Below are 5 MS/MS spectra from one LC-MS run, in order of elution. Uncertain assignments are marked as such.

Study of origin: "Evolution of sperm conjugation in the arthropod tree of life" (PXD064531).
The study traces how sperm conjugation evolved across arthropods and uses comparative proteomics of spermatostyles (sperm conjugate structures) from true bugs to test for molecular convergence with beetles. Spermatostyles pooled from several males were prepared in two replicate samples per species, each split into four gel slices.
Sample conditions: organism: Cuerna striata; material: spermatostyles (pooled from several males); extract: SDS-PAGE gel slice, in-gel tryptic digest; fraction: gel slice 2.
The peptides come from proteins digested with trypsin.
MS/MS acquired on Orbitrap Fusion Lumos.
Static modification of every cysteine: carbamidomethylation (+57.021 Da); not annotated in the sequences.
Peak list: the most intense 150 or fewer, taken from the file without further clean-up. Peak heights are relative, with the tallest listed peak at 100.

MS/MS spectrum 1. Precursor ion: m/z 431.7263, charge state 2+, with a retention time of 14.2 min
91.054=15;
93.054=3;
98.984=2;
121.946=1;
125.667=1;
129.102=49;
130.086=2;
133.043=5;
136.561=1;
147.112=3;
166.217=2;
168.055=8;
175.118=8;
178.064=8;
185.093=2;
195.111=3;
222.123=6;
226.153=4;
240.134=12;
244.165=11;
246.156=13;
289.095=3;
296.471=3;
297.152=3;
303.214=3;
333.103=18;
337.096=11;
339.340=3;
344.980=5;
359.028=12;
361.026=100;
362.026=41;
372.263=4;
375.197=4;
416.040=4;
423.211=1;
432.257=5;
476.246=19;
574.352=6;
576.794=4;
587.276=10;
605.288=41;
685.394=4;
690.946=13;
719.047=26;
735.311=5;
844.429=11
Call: CQTTKPK (45%)
Peak annotations: y1 147.112; y2 244.165; y3 372.263; y5 574.352; b2 289.095; y1-H2O 129.102; y1-NH3 130.086; y2-H2O 226.153; y6-NH3 685.394; a1 133.043; p-NH3²⁺ 423.211

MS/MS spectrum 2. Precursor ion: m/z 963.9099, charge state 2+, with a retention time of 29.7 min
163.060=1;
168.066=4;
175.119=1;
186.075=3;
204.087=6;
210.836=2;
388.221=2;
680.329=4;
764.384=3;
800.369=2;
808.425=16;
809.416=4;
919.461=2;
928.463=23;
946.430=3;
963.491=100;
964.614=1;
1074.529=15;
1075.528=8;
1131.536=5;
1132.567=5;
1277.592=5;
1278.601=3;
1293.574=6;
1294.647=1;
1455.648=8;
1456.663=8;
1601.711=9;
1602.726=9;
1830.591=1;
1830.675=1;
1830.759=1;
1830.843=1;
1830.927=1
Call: no confident match

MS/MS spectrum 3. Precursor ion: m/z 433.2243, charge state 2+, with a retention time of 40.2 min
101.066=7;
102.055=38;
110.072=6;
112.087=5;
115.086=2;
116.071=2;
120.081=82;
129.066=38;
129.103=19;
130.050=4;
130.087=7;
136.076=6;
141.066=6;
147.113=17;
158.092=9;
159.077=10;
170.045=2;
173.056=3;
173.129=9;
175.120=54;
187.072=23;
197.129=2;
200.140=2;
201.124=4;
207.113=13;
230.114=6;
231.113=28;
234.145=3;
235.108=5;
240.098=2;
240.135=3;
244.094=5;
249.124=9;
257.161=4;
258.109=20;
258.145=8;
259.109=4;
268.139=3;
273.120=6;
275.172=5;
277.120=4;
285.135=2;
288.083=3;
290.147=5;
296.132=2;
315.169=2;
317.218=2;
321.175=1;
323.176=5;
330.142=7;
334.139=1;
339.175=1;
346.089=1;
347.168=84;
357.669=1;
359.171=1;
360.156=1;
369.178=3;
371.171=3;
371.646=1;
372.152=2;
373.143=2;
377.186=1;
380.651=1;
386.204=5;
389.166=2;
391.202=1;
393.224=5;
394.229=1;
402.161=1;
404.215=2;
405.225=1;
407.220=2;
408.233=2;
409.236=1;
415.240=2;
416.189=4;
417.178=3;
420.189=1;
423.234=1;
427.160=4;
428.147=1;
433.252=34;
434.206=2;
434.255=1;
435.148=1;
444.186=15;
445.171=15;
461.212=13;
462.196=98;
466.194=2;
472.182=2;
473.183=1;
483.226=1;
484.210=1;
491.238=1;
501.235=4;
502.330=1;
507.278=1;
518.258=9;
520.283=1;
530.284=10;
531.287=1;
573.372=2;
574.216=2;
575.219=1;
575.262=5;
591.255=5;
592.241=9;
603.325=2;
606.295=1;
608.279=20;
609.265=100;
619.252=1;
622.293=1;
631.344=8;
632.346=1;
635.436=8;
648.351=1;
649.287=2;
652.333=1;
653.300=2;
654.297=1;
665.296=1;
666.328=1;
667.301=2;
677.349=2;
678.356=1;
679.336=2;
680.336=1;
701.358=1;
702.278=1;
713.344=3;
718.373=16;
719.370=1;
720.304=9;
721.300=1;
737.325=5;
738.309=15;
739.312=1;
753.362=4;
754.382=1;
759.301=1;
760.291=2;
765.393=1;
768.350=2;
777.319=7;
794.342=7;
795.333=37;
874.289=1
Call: FSINEQK (95%)
Molecular formula: C38H60N10O13; Cleavages seen: 6 of 6
Peak annotations: y1 147.113; y2 275.172; y3 404.215; y4 518.258; y5 631.344; y6 718.373; b2 235.108; y1-H2O 129.103; y1-NH3 130.087; y2-H2O 257.161; y2-NH3 258.145; y3-H2O 386.204; y4-NH3 501.235; a2 207.113; E immonium 102.055; F immonium 120.081; y5 isotope 632.346; y6 isotope 719.370

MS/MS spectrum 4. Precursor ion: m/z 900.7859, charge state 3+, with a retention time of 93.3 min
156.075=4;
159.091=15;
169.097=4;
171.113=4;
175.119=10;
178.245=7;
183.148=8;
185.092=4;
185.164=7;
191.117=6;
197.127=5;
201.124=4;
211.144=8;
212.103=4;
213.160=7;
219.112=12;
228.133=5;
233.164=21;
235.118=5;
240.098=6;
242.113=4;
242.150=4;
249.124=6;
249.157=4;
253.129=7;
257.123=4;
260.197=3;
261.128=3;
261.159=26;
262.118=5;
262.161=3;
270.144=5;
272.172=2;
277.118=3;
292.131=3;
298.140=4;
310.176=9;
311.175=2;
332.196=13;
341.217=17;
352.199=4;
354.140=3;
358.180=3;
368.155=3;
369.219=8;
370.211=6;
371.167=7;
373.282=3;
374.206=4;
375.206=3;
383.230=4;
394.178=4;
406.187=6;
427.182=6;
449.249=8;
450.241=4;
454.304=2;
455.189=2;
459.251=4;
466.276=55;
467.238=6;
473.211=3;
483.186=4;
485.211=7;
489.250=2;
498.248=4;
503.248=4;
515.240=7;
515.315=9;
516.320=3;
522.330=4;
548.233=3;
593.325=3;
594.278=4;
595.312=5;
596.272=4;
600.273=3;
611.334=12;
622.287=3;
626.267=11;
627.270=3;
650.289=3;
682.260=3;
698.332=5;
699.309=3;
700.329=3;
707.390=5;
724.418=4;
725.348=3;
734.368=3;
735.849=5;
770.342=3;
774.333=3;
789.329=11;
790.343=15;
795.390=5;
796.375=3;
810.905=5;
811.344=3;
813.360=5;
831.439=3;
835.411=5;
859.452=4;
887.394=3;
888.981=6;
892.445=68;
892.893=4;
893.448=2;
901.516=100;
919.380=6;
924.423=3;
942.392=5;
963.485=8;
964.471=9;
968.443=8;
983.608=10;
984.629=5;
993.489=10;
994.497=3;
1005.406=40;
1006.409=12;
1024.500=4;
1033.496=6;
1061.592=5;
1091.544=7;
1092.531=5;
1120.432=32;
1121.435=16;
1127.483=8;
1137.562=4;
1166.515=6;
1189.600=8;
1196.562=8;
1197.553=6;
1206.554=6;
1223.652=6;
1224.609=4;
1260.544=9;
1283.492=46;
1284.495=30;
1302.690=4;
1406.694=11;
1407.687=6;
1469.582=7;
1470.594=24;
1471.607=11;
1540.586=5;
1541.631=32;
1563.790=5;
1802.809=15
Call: unknown
Part of the spectrum fits: IVQLQQHVNYLSASHPTALIDLIK, 3+, precursor 901.17. Ions: b2 213.160; y2 260.197; b3 341.217; y3 373.282; b4 454.304; y9 983.608; b10 1223.652

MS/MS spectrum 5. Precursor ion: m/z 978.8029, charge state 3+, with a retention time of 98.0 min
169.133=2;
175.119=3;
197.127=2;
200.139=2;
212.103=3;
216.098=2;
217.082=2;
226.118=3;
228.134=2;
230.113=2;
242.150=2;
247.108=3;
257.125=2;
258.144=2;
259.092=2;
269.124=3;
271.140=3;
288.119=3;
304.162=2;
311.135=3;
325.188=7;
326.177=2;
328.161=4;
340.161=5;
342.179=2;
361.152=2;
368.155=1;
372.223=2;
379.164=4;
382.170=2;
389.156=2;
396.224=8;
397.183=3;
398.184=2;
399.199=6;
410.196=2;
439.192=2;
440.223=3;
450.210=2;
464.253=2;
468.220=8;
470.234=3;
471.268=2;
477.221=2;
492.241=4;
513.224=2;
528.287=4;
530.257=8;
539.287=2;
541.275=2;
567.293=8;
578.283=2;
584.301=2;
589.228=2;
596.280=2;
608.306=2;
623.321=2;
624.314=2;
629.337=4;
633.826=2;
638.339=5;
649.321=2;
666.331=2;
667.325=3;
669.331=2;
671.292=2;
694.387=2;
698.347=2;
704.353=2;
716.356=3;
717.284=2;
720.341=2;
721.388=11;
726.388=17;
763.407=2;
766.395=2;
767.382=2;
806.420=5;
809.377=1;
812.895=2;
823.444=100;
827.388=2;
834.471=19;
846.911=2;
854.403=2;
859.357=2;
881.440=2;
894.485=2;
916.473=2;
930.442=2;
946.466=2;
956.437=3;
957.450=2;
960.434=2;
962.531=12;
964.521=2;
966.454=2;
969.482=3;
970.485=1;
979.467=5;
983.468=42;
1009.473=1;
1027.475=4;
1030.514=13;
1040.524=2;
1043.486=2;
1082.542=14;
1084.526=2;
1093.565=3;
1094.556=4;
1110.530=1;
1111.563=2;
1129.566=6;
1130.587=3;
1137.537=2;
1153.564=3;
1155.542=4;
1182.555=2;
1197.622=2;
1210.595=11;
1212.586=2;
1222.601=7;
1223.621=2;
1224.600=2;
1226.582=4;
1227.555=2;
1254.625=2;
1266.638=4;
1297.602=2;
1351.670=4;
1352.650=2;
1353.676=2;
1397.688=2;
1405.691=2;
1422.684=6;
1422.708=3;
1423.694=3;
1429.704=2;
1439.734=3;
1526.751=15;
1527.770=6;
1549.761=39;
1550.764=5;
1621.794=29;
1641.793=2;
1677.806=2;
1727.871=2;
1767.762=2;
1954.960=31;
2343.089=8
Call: no reliable match